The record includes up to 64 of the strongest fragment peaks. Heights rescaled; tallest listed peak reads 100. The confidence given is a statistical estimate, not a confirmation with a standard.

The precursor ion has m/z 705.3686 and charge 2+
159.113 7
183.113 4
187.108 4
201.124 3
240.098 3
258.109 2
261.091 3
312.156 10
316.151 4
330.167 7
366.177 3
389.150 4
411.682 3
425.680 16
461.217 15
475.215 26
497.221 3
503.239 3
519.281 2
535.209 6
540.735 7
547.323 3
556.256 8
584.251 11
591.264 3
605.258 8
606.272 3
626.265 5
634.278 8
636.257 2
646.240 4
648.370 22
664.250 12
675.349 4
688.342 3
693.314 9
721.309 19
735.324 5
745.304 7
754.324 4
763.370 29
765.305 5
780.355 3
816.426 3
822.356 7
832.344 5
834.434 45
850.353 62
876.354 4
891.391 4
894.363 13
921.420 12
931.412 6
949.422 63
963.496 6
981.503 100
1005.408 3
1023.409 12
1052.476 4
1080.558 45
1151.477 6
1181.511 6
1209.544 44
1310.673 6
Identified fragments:
547.323 → y5
648.370 → y6 +T
834.434 → y8 +AD
981.503 → y9 +F
1310.673 → y12 +TEV
201.124 → b2 +VT
330.167 → b3 +E
816.426 → y8-H2O
963.496 → y9-H2O
183.113 → b2-H2O
312.156 → b3-H2O
First choice: VTEVFADTTALSR
Reliability: very strong, 99%
Elemental formula: C61H100N16O22; Calculated monoisotopic mass: 1408.7198 Da; Mass error: +2.0 ppm; Matched intensity: 27%; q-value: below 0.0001; Source protein: pyruvate kinase (BN1205_105190, B6KVA2); Protein positions: 477-489; Species: Toxoplasma gondii; Precursor neutral mass: 1408.723 Da

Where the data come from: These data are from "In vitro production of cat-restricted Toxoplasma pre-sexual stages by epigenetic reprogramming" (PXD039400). Species in the dataset: Homo sapiens and Toxoplasma gondii RH. Experimental condition: strain: RH AP2XII-1 mAID / AP2XI-2 mAID; material: infected human foreskin fibroblast cells; genotype: AP2XII-1 and AP2XI-2 conditional double knockdown (auxin-inducible degron); treatment: indole-3-acetic acid (AP2 depletion); time: 48 h; medium: DMEM with 10% fetal bovine serum. The peptides come from proteins digested with trypsin. Spectrometer: Q Exactive HF.